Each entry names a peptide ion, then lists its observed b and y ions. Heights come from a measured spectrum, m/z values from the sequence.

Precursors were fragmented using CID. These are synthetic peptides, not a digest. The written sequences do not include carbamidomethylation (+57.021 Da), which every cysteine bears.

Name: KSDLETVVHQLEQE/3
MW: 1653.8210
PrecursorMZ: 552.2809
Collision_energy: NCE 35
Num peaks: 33
166.084 1 b(3)^2
216.134 1 b(2)
276.119 11 y(2)
287.148 1 b(5)^2
331.161 1 b(3)
337.671 1 b(6)^2
387.206 6 b(7)^2
392.185 1 y(6)^2
405.162 5 y(3)
444.245 1 b(4)
491.254 1 y(8)^2
505.269 4 b(9)^2
518.246 1 y(4)
569.299 3 b(10)^2
573.288 1 b(5)
606.299 1 y(10)^2
625.841 43 b(11)^2
646.304 1 y(5)
674.336 3 b(6)
690.362 87 b(12)^2
720.354 1 y(12)^2
754.391 100 b(13)^2
763.870 1 y(13)^2
773.404 3 b(7)
783.363 1 y(6)
872.472 1 b(8)
882.432 1 y(7)
981.500 1 y(8)
1009.531 1 b(9)
1082.548 1 y(9)
1137.590 1 b(10)
1250.674 1 b(11)
1379.717 1 b(12)

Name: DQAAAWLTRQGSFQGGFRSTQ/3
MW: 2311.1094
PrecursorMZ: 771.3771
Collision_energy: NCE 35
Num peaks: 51
244.093 7 b(2)
246.132 1 y(4)^2
248.124 2 y(2)
315.130 9 b(3)
335.156 4 y(3)
348.177 1 y(6)^2
386.167 7 b(4)
457.204 10 b(5)
491.257 16 y(4)
507.262 7 b(9)^2
514.251 12 y(9)^2
557.767 5 y(10)^2
571.291 6 b(10)^2
586.278 10 y(11)^2
599.802 9 b(11)^2
638.326 12 y(5)
643.283 26 b(6)
643.318 26 b(12)^2
650.307 17 y(12)^2
695.347 26 y(6)
716.852 20 b(13)^2
728.358 36 y(13)^2
752.369 75 y(7)
756.367 16 b(7)
778.882 31 y(14)^2
780.881 21 b(14)^2
809.392 32 b(15)^2
835.424 40 y(15)^2
837.903 20 b(16)^2
857.415 12 b(8)
880.427 24 y(8)
911.437 25 b(17)^2
928.464 66 y(16)^2
963.982 57 y(17)^2
989.488 54 b(18)^2
999.501 43 y(18)^2
1013.516 15 b(9)
1027.496 14 y(9)
1033.004 28 b(19)^2
1035.019 61 y(19)^2
1083.527 100 b(20)^2
1114.528 5 y(10)
1141.575 10 b(10)
1171.549 5 y(11)
1198.596 5 b(11)
1285.628 9 b(12)
1299.608 5 y(12)
1432.697 4 b(13)
1560.755 1 b(14)
1617.777 1 b(15)
1669.840 1 y(15)

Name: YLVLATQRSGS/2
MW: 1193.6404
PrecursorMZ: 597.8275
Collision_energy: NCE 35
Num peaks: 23
250.103 9 y(3)
277.155 63 b(2)
318.159 1 y(6)^2
376.223 58 b(3)
406.204 27 y(4)
410.220 1 y(8)^2
459.754 24 y(9)^2
473.279 7 b(8)^2
489.307 32 b(4)
516.795 22 b(9)^2
534.263 32 y(5)
545.306 33 b(10)^2
560.344 43 b(5)
635.311 100 y(6)
661.392 14 b(6)
706.348 100 y(7)
789.451 12 b(7)
819.432 95 y(8)
918.500 53 y(9)
945.552 27 b(8)
1031.584 1 y(10)
1032.584 7 b(9)
1089.605 1 b(10)

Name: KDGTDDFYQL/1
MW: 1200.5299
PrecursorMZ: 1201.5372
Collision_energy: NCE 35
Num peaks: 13
402.198 1 b(4)
423.224 2 y(3)
517.225 23 b(5)
570.292 1 y(4)
632.252 39 b(6)
685.319 1 y(5)
779.321 33 b(7)
800.346 1 y(6)
901.394 1 y(7)
942.384 84 b(8)
958.415 17 y(8)
1070.443 100 b(9)
1073.442 9 y(9)

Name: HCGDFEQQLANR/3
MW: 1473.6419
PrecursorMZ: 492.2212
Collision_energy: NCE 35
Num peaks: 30
175.119 2 y(1)
178.063 1 b(3)^2
235.576 2 b(4)^2
237.145 2 y(4)^2
289.162 10 y(2)
298.097 1 b(2)
301.174 5 y(5)^2
309.110 2 b(5)^2
355.118 2 b(3)
360.199 53 y(3)
365.204 9 y(6)^2
373.632 19 b(6)^2
437.661 18 b(7)^2
470.145 9 b(4)
473.283 35 y(4)
501.690 16 b(8)^2
503.259 2 y(8)^2
558.232 100 b(9)^2
589.283 1 y(10)^2
593.751 18 b(10)^2
601.342 19 y(5)
617.214 14 b(5)
650.772 3 b(11)^2
669.299 1 y(11)^2
729.400 4 y(6)
746.256 18 b(6)
858.443 1 y(7)
874.315 4 b(7)
1002.373 3 b(8)
1115.458 1 b(9)

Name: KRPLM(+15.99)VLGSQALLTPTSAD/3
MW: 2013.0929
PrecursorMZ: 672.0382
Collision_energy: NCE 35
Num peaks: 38
205.082 1 y(2)
248.174 1 b(4)^2
285.203 1 b(2)
292.114 2 y(3)
321.691 1 b(5)^2
371.226 1 b(6)^2
382.256 1 b(3)
393.162 1 y(4)
427.768 2 b(7)^2
456.278 1 b(8)^2
490.214 22 y(5)
495.340 4 b(4)
499.794 1 b(9)^2
563.824 2 b(10)^2
591.262 18 y(6)
599.342 6 b(11)^2
642.376 1 b(5)
655.884 11 b(12)^2
704.346 3 y(7)
712.426 62 b(13)^2
741.444 1 b(6)
762.950 100 b(14)^2
811.477 3 b(15)^2
817.430 2 y(8)
854.528 1 b(7)
862.000 15 b(16)^2
888.467 1 y(9)
905.516 48 b(17)^2
911.549 1 b(8)
941.035 30 b(18)^2
943.506 5 y(18)^2
998.582 1 b(9)
1016.526 1 y(10)
1103.558 1 y(11)
1160.579 1 y(12)
1197.677 1 b(11)
1372.732 1 y(14)
1519.767 1 y(15)

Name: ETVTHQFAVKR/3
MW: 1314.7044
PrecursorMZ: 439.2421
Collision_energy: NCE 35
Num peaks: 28
152.111 1 y(2)^2
175.119 6 y(1)
201.645 6 y(3)^2
231.098 5 b(2)
237.163 5 y(4)^2
303.214 9 y(2)
310.698 7 y(5)^2
348.669 1 b(6)^2
374.727 24 y(6)^2
402.282 65 y(3)
422.203 4 b(7)^2
431.214 1 b(4)
443.256 61 y(7)^2
457.722 1 b(8)^2
473.319 24 y(4)
493.780 89 y(8)^2
507.256 2 b(9)^2
543.314 100 y(9)^2
568.273 3 b(5)
571.304 5 b(10)^2
593.838 5 y(10)^2
620.388 7 y(5)
696.331 1 b(6)
748.446 4 y(6)
843.400 1 b(7)
885.505 1 y(7)
914.437 1 b(8)
1013.505 1 b(9)

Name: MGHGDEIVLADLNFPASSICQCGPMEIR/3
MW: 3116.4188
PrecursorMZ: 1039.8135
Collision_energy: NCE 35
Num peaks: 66
288.203 1 y(2)
326.128 1 b(3)
383.150 1 b(4)
417.246 8 y(3)
431.699 1 y(7)^2
476.731 2 b(9)^2
495.728 1 y(8)^2
498.177 4 b(5)
512.250 2 b(10)^2
548.286 1 y(4)
569.763 4 b(11)^2
575.744 7 y(9)^2
626.306 5 b(12)^2
627.219 3 b(6)
632.286 2 y(10)^2
645.339 15 y(5)
675.802 4 y(11)^2
683.327 6 b(13)^2
702.360 41 y(6)
719.318 5 y(12)^2
740.303 14 b(7)
756.861 38 b(14)^2
803.363 100 y(14)^2
805.388 5 b(15)^2
839.372 25 b(8)
840.906 17 b(16)^2
862.391 32 y(7)
876.897 23 y(15)^2
884.422 11 b(17)^2
927.938 10 b(18)^2
933.918 11 y(16)^2
952.456 27 b(9)
984.480 9 b(19)^2
990.450 35 y(8)
990.460 35 y(17)^2
1023.493 34 b(10)
1064.495 7 b(20)^2
1083.492 17 y(19)^2
1128.525 10 b(21)^2
1138.520 20 b(11)
1140.035 17 y(20)^2
1150.480 44 y(9)
1189.569 9 y(21)^2
1208.540 33 b(22)^2
1237.051 6 b(23)^2
1251.604 12 b(12)
1263.564 13 y(10)
1310.632 1 y(23)^2
1350.596 18 y(11)
1365.647 24 b(13)
1396.656 2 y(25)^2
1415.619 27 b(26)^2
1437.628 10 y(12)
1465.186 2 y(26)^2
1472.161 21 b(27)^2
1493.696 1 y(27)^2
1508.665 3 y(13)
1512.715 41 b(14)
1605.718 38 y(14)
1609.768 1 b(15)
1680.805 5 b(16)
1752.787 4 y(15)
1767.837 1 b(17)
1854.869 1 b(18)
1866.830 2 y(16)
1967.953 3 b(19)

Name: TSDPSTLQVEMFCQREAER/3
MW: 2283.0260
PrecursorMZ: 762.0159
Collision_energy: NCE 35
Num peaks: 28
304.114 33 b(3)
304.162 33 y(2)
330.675 1 y(5)^2
375.199 4 y(3)
401.167 5 b(4)
474.719 3 y(7)^2
488.199 7 b(5)
504.241 3 y(4)
548.254 17 y(8)^2
589.246 15 b(6)
613.774 17 y(9)^2
660.342 8 y(5)
678.295 34 y(10)^2
702.330 26 b(7)
727.829 56 y(11)^2
791.859 100 y(12)^2
830.389 11 b(8)
848.401 89 y(13)^2
890.903 15 b(15)^2
898.925 67 y(14)^2
929.457 17 b(9)
942.441 53 y(15)^2
948.432 12 y(7)
1095.500 4 y(8)
1189.541 1 b(11)
1226.541 1 y(9)
1496.640 1 b(13)
1796.842 1 y(14)

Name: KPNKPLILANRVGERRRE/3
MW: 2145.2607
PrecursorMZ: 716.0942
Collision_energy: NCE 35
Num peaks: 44
226.155 13 b(2)
283.176 1 b(5)^2
304.162 10 y(2)
308.686 6 y(4)^2
340.198 15 b(3)
373.207 3 y(5)^2
396.261 2 b(7)^2
451.252 10 y(7)^2
452.803 7 b(8)^2
460.263 6 y(3)
468.293 27 b(4)
488.321 3 b(9)^2
529.302 11 y(8)^2
545.343 2 b(10)^2
565.346 4 b(5)
586.324 18 y(9)^2
616.364 28 y(4)
623.393 11 b(11)^2
672.927 15 b(12)^2
678.384 10 y(11)^2
678.430 10 b(6)
701.438 10 b(13)^2
734.926 2 y(12)^2
745.406 60 y(5)
791.468 9 y(13)^2
791.514 9 b(7)
802.428 12 y(6)
839.995 100 y(14)^2
844.010 30 b(15)^2
901.496 34 y(7)
904.042 99 y(15)^2
904.598 99 b(8)
922.060 23 b(16)^2
961.064 34 y(16)^2
975.635 5 b(9)
1000.111 11 b(17)^2
1009.590 51 y(17)^2
1057.597 9 y(8)
1089.678 8 b(10)
1171.640 2 y(9)
1245.779 1 b(11)
1401.869 1 b(13)
1530.911 3 b(14)
1687.013 1 b(15)

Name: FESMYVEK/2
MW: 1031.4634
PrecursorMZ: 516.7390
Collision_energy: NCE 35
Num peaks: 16
147.113 1 y(1)
269.647 1 y(4)^2
276.155 2 y(2)
277.118 34 b(2)
364.150 3 b(3)
375.224 2 y(3)
378.683 1 y(6)^2
443.205 1 y(7)^2
495.191 1 b(4)
538.287 4 y(4)
658.254 1 b(5)
669.328 6 y(5)
756.360 100 y(6)
757.323 28 b(6)
885.402 5 y(7)
886.365 3 b(7)